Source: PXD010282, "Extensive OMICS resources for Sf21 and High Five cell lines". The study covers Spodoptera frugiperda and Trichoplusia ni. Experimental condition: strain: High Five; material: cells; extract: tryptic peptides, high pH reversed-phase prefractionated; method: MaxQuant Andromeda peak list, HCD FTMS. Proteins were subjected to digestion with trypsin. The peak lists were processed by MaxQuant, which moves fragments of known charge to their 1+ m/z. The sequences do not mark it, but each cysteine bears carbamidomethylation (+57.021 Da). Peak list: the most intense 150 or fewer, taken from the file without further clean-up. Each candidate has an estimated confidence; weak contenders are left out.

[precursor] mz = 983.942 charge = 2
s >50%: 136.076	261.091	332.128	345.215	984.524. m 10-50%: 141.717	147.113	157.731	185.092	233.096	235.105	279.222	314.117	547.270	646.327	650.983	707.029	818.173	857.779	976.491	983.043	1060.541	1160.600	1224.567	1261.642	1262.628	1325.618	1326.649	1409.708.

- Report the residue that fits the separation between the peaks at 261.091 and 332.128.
  The step is 71.037; alanine (A) has residue mass 71.037 and matches it.

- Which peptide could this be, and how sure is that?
  EMAYFTTM[+15.9949]TTQVSDPTK - 99%

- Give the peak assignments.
  136.076	Imm-Y
147.113	y1
233.096	a2
261.091	b2
314.117	b3-H2O
332.128	b3
345.215	y3
547.270	y5
646.327	y6
976.491	y9
1224.567	y11
1325.618	y12